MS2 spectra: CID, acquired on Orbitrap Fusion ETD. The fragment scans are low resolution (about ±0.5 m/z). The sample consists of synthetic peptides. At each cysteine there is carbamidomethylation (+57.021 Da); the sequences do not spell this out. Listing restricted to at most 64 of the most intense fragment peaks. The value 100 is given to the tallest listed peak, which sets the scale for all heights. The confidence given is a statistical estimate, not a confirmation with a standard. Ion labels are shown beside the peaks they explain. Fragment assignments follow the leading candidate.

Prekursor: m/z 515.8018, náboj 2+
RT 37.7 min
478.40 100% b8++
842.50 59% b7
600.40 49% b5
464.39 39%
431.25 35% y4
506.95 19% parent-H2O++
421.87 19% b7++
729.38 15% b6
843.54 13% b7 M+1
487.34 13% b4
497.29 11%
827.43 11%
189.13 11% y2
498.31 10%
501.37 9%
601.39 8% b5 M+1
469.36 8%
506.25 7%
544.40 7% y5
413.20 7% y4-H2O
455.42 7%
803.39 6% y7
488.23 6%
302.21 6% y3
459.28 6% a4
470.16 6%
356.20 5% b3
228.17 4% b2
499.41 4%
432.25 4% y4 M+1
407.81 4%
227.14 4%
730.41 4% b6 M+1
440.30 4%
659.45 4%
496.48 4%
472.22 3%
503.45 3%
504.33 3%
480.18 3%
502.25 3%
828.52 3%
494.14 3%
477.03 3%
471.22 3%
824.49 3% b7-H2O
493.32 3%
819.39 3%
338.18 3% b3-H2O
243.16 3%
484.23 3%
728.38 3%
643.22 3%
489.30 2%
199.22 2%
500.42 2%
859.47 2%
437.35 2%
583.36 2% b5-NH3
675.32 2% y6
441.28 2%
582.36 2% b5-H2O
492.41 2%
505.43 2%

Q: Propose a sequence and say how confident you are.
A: VKQMIEIIG
Confidence in the match: confident
Next best: none found

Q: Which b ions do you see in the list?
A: b2, b3, b4, b5, b6, b7 and b8.